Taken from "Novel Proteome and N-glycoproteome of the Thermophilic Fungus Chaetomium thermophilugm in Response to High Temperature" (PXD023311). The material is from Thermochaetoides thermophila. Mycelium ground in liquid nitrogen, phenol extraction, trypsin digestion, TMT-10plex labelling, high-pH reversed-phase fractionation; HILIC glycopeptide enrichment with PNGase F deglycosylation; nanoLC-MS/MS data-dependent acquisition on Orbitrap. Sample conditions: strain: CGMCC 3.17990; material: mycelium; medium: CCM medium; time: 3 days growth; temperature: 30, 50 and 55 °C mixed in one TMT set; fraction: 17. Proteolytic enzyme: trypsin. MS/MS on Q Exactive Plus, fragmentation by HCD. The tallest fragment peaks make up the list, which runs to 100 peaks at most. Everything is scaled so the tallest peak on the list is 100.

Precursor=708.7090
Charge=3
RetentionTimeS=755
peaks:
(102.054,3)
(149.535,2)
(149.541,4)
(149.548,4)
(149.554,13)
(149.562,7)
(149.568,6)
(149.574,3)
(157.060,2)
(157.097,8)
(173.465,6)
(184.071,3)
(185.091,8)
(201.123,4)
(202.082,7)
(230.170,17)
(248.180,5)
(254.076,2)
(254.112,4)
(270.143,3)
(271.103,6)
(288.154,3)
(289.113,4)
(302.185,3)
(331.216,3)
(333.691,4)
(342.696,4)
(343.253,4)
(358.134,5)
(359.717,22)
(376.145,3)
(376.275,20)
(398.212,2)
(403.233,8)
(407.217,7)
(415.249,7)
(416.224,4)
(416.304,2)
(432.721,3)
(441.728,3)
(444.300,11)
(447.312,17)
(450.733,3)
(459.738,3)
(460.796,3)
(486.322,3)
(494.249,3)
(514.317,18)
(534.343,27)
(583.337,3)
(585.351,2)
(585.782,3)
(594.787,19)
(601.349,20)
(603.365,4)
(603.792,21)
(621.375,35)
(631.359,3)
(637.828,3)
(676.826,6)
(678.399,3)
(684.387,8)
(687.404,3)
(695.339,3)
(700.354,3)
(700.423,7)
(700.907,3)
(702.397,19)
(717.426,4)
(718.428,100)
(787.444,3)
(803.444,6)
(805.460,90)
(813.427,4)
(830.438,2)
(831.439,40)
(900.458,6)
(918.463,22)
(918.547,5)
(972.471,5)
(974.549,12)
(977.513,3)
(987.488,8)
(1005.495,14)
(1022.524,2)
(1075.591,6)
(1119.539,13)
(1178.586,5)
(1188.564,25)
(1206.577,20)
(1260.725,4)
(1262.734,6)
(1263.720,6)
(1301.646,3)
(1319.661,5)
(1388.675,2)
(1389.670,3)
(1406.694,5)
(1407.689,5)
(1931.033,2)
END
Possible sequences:
* [TMT6plex]-GQVSTESSNSISPSSAK[TMT6plex] (confidence 99%)
Precursor mass error: -2.8 ppm
Intensity explained: 74%
Bonds covered: 15 of 16
Stretches of unproven order: G1-Q2
Annotated peaks: 102.054 = imm. E, 157.097 = SP-CO internal, 184.071 = SN-H2O internal, 185.091 = SP internal, 201.123 = SI internal, 202.082 = SN internal, 230.170 = tag ion, 270.143 = VST-H2O internal, 271.103 = SSN-H2O internal, 288.154 = VST internal, 289.113 = SSN internal, 302.185 = y_4-H2O^2, 359.717 = y_5^2, 376.145 = SSNS internal, 376.275 = y_1, 403.233 = y_6^2, 415.249 = b_2, 447.312 = y_2, 486.322 = a_3, 514.317 = b_3, 534.343 = y_3, 583.337 = b_4-H2O, 601.349 = b_4, 603.365 = y_4-H2O, 621.375 = y_4, 684.387 = b_5-H2O, 700.423 = y_5-H2O, 702.397 = b_5, 718.428 = y_5, 787.444 = y_6-H2O, 803.444 = a_6, 805.460 = y_6, 813.427 = b_6-H2O, 831.439 = b_6, 900.458 = b_7-H2O, 918.463 = b_7, 918.547 = y_7, 977.513 = a_8, 987.488 = b_8-H2O, 1005.495 = b_8, 1119.539 = b_9, 1178.586 = a_10, 1188.564 = b_10-H2O, 1206.577 = b_10, 1301.646 = b_11-H2O, 1319.661 = b_11, 1388.675 = b_12-H2O, 1389.670 = b_12-NH3, 1406.694 = b_12, 1407.689 = b_12+i